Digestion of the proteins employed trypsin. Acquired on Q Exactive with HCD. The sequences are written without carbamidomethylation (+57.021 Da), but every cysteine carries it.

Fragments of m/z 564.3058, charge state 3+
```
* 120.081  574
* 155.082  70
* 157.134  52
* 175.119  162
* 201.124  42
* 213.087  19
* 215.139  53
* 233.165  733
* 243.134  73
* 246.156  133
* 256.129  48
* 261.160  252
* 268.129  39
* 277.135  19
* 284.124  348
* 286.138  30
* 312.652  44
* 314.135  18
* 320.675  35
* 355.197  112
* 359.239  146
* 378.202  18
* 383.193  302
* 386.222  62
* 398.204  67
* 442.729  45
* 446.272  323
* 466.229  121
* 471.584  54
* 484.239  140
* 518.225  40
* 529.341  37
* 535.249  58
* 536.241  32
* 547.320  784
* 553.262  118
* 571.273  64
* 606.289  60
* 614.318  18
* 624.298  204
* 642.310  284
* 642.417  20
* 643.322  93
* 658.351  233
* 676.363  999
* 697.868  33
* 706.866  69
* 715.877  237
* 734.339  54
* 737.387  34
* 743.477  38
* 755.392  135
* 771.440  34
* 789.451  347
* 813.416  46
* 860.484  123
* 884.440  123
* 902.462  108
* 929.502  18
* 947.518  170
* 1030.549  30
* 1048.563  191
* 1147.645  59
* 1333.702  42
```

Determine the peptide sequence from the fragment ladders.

Precursor m/z = 564.3058, charge = 3+, neutral mass = 1689.896 Da.

From a start of water plus a proton (19.018), the y ions read from the C-terminal end:
y1 175.119: +156.101 = R
y2 246.156: +71.037 = A
y3 359.239: +113.083 = L/I
y4 446.272: +87.033 = S
y5 547.320: +101.048 = T
y6 676.363: +129.043 = E
y7 789.451: +113.088 = L/I
y8 860.484: +71.033 = A
y9 947.518: +87.034 = S
y10 1048.563: +101.045 = T
y? 1333.702: +285.139 = perhaps E + R, or V + W (order unknown)
From the final y ion to the whole peptide (MH+): 357.20 = a stretch of undetermined residues

b ions, from the N-terminus, starting at a proton (1.007):
b2 261.160: +260.153 = perhaps F + L/I (order unknown)
b? 902.462: +641.302 = a stretch of undetermined residues

Joining the ladders at b 261.160 and y 1333.702: 97.05 = P

These singly charged ions give only part of the sequence: [260.153 Da]P[285.139 Da]TSALETSLAR. Read L as L or I.

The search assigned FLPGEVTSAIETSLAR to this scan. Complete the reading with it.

The gap of 260.153 is FL, calculated 260.152.
The gap of 285.139 is GEV, calculated 285.132.
Whole peptide: calculated 1689.894 Da, measured 1689.896.

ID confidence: almost certain, 99%
Explained peaks: {"y6": 676.363, "y5": 547.320, "a2": 233.165, "immonium F": 120.081, "int(PGE)": 284.124, "y7": 789.451, "y4": 446.272, "int(PGEV)": 383.193, "b2": 261.160, "y14^2+": 715.877, "y6-18": 658.351, "y10": 1048.563, "y9": 947.518, "y1": 175.119, "y3": 359.239, "int(PGEVT)": 484.239, "y2": 246.156, "y8": 860.484, "b9": 902.462, "int(IE)": 243.134, "int(PG)": 155.082, "y14-18^2+": 706.866, "int(PGEVTS)": 571.273, "y7-18^2+": 386.222, "int(IE-28)": 215.139, "b8-18": 813.416, "y13": 1333.702, "int(VT)": 201.124, "int(GEV-18)": 268.129, "y7-18": 771.440, "y10-18": 1030.549, "int(GEV)": 286.138, "y9-18": 929.502}